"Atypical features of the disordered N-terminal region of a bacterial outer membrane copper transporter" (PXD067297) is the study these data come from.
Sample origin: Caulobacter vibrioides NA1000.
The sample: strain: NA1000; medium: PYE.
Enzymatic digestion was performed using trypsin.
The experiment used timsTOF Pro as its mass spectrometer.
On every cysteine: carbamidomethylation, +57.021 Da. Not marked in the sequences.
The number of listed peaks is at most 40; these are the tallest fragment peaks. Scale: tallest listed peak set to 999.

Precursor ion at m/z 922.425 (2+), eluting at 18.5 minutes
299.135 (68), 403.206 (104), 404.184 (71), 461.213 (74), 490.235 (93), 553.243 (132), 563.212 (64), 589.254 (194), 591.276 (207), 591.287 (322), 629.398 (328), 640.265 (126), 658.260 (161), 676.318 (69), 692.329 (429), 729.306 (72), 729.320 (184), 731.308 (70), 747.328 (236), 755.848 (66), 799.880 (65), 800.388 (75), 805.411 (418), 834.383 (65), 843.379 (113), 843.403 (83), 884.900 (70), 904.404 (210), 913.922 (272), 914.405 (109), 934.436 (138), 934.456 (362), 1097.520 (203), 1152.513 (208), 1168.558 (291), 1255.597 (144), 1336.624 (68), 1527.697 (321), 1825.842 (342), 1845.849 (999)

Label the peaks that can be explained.
y3 +NNR = 403.206, y4 +S = 490.235, y5 +T = 591.287, y6 +T = 692.329, y7 +L = 805.411, y8 +E = 934.456, y9 +Y = 1097.520, y10 +A = 1168.558, y11 +S = 1255.597, y14 +SGQ = 1527.697, y15++ +A = 799.880, y16++ +S = 843.379, b5 = 404.184, b7 +GQ = 589.254, b9 +SA = 747.328, b12 +YEL = 1152.513, y14-NH3++ = 755.848, y16-H2O++ = 834.383, b4-H2O = 299.135, b9-H2O = 729.320, b14-H2O = 1336.624, precursor-NH3++ = 913.922, y15++ isotope = 800.388

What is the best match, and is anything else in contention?
SASASGQSAYELTTSNNR
How sure: 99%

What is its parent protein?
TonB-dependent receptor (CCNA_01859, A0A0H3C8C8), residues 597 to 614.